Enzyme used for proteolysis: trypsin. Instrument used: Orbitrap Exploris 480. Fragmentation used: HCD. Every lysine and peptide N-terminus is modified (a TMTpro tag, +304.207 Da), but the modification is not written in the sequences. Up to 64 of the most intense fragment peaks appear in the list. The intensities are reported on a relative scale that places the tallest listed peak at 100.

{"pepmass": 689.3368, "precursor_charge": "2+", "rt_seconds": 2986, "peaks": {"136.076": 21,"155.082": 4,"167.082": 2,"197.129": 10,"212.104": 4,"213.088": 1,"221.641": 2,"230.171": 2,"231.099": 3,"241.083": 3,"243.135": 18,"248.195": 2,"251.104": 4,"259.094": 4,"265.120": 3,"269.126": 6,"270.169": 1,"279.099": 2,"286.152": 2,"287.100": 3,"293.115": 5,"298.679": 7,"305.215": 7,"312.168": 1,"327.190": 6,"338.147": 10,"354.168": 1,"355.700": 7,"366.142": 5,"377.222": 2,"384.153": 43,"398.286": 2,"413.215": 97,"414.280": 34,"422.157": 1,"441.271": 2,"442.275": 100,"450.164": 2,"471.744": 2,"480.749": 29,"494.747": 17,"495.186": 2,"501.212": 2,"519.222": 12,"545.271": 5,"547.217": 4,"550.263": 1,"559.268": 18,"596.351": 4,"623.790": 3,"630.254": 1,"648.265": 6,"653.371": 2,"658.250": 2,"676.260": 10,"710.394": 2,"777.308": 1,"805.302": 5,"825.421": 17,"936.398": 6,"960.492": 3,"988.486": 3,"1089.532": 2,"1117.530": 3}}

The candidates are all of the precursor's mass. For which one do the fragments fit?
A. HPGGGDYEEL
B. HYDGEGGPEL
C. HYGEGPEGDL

Which one? A, HPGGGDYEEL. b and y ions matched in the spectrum: 13 for A, 5 for B and 3 for C.

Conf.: 0.99
Labelled peaks: {"936.398": "y9", "442.275": "b1", "596.351": "b3", "653.371": "b4", "710.394": "b5", "355.700": "b5^2", "825.421": "b6", "413.215": "b6^2", "988.486": "b7", "494.747": "b7^2", "1117.530": "b8", "559.268": "b8^2", "623.790": "b9^2", "243.135": "y2-18", "550.263": "b8-18^2", "414.280": "a1", "960.492": "a7", "1089.532": "a8", "155.082": "internal-PG", "212.104": "internal-PGG", "231.099": "internal-EE-28", "241.083": "internal-EE-18", "251.104": "internal-DY-28", "259.094": "internal-EE", "265.120": "internal-YE-28", "269.126": "internal-PGGG", "279.099": "internal-DY", "287.100": "internal-GGGD", "293.115": "internal-YE", "384.153": "internal-PGGGD", "422.157": "internal-YEE", "547.217": "internal-PGGGDY", "136.076": "imm Y", "305.215": "tag ion"}